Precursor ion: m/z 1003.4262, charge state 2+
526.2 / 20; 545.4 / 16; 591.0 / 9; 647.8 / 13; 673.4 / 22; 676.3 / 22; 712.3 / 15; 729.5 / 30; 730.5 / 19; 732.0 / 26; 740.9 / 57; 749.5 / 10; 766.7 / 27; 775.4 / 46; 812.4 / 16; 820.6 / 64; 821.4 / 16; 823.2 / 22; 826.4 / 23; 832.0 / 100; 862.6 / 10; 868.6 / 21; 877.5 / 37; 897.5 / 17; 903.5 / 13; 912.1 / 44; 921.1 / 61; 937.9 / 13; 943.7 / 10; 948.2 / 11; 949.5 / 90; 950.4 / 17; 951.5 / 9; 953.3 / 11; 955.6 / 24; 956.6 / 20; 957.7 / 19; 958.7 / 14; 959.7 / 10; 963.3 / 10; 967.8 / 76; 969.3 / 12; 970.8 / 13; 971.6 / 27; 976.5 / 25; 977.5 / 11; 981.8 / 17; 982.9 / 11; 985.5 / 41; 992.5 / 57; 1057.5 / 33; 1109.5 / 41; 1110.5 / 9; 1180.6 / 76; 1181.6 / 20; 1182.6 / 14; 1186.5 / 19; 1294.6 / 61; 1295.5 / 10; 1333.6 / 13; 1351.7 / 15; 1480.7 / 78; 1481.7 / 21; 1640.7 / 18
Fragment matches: 526.2 y4, 712.3 y6, 826.4 y7, 897.5 y8, 1057.5 y9, 1186.5 y10, 1333.6 y11, 673.4 b4, 820.6 b5, 949.5 b6, 1109.5 b7, 1180.6 b8, 1294.6 b9, 1351.7 b10, 1480.7 b11, 1640.7 b12, 950.4 b6+i, 1110.5 b7+i, 1181.6 b8+i, 1295.5 b9+i, 1481.7 b11+i
Best hit: (tmt)-AQDEFEC(cam)ANGEC(cam)ISF, 0.99
Formula: C81[13C]4H125N20[15N]O31S2
Theoretical neutral mass: 2004.8396 Da
Precursor error: -0.9 ppm
Explained intensity: 39%
Backbone bonds with an ion: 9 of 14
Taxon: Mus musculus

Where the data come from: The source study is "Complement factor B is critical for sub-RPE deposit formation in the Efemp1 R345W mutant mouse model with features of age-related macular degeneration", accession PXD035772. The analysed material came from Mus musculus. Protein cleavage by trypsin. Setup: Orbitrap Fusion Lumos, CID. MS2 resolution: low (0.5 m/z tolerance).